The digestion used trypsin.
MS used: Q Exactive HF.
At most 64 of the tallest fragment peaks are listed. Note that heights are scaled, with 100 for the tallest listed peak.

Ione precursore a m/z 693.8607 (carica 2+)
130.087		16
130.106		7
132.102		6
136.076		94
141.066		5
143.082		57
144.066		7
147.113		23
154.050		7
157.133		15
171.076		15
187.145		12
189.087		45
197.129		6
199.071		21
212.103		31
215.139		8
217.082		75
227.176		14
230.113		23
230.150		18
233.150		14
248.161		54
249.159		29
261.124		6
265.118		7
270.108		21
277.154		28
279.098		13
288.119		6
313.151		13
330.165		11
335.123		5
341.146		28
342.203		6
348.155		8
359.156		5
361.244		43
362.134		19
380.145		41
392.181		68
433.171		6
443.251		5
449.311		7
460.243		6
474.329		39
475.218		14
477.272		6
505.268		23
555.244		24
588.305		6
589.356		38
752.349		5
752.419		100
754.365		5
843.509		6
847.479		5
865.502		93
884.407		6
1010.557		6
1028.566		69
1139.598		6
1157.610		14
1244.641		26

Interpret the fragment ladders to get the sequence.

The neutral mass of the precursor (m/z 693.8607, 2+) is 1385.707 Da.

Take water plus a proton (19.018) as the start and read the y series from the C-terminus:
y1 147.113: +128.095 = K
y2 248.161: +101.048 = T
y3 361.244: +113.083 = L/I
y4 474.329: +113.085 = L/I
y5 589.356: +115.027 = D
y6 752.419: +163.063 = Y
y7 865.502: +113.083 = L/I
y8 1028.566: +163.064 = Y
y9 1157.610: +129.044 = E
y10 1244.641: +87.031 = S
Gap between the last y ion and the whole peptide (MH+): 142.07 = a gap consistent with A + A

Take a proton (1.007) as the start and read the b series from the N-terminus:
b2 143.082: +142.075 = a gap consistent with A + A
b3 230.113: +87.031 = S
b4 359.156: +129.043 = E

These singly charged ions give only part of the sequence: <142.075>SEYLYDLLTK. L is written for L/I.

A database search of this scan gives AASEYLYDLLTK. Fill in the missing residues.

142.075 = AA (calculated 142.074)
Calculated mass 1385.708 Da; observed 1385.707 Da.

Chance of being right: 99%
Fragment matches: y1-NH3+ at 130.087, imm(Y) at 136.076, b2+ at 143.082, y1+ at 147.113, internal-LT-CO at 187.145, internal-SE-CO at 189.087, internal-LT-H2O at 197.129, internal-SE-H2O at 199.071, b3-H2O+ at 212.103, internal-LT at 215.139, internal-SE at 217.082, internal-LL at 227.176, b3+ at 230.113, y2-H2O+ at 230.150, y2+ at 248.161, internal-YL-CO at 249.159, internal-ASE-H2O at 270.108, internal-YL at 277.154, internal-YD at 279.098, internal-ASE at 288.119, b4-H2O+ at 341.146, internal-DLL at 342.203, b4+ at 359.156, y3+ at 361.244, internal-SEY-H2O at 362.134, internal-SEY at 380.145, internal-LYD at 392.181, internal-DLLT at 443.251, y4+ at 474.329, internal-LYDL at 505.268, internal-YLYD at 555.244, y5+ at 589.356, y6+ at 752.419, y7+ at 865.502, y8-H2O+ at 1010.557, y8+ at 1028.566, y9-H2O+ at 1139.598, y9+ at 1157.610, y10+ at 1244.641